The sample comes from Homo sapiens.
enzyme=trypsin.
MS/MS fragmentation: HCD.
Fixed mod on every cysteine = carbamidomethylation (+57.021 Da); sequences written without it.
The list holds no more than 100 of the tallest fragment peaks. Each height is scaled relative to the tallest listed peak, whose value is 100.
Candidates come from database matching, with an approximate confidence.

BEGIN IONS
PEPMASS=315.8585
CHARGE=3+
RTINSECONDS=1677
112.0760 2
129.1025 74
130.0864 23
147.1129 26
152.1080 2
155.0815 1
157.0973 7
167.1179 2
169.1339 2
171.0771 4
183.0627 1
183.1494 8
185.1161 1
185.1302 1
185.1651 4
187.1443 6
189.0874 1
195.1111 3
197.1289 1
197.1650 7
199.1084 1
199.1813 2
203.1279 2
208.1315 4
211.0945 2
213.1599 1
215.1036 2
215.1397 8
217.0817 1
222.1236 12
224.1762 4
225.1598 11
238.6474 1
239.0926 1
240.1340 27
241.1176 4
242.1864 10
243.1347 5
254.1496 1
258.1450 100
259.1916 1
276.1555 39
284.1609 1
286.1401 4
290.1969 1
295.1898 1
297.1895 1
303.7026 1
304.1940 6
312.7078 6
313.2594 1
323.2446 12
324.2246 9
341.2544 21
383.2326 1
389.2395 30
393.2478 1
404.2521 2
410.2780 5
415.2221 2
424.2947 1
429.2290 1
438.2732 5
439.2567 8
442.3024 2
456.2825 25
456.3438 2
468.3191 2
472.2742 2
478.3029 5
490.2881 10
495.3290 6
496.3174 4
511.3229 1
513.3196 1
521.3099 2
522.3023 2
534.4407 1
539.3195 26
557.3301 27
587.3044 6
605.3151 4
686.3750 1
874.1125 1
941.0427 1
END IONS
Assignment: KLVDTIEK
Estimated probability: 99%
Mods: none | Elemental formula: C42H76N10O14 | Precursor error: -0.6 ppm | Share of listed intensity explained: 75% | Cleavages seen: 6 of 7 | Precursor neutral mass: 944.554 Da
Fragment matches: [(147.1129, "y1"), (276.1555, "y2"), (389.2395, "y3"), (490.2881, "y4"), (605.3151, "y5"), (242.1864, "b2"), (341.2544, "b3"), (456.2825, "b4"), (557.3301, "b5"), (129.1025, "y1-H2O"), (130.0864, "y1-NH3"), (258.1450, "y2-H2O"), (472.2742, "y4-H2O"), (587.3044, "y5-H2O"), (686.3750, "y6-H2O"), (224.1762, "b2-H2O"), (225.1598, "b2-NH3"), (323.2446, "b3-H2O"), (324.2246, "b3-NH3"), (438.2732, "b4-H2O"), (439.2567, "b4-NH3"), (539.3195, "b5-H2O"), (313.2594, "a3"), (185.1651, "internal LV-CO"), (187.1443, "internal TI-CO"), (189.0874, "internal DT-CO"), (197.1289, "internal TI-H2O"), (213.1599, "internal LV"), (215.1036, "internal VD"), (215.1397, "internal TI"), (217.0817, "internal DT"), (243.1347, "internal IE")]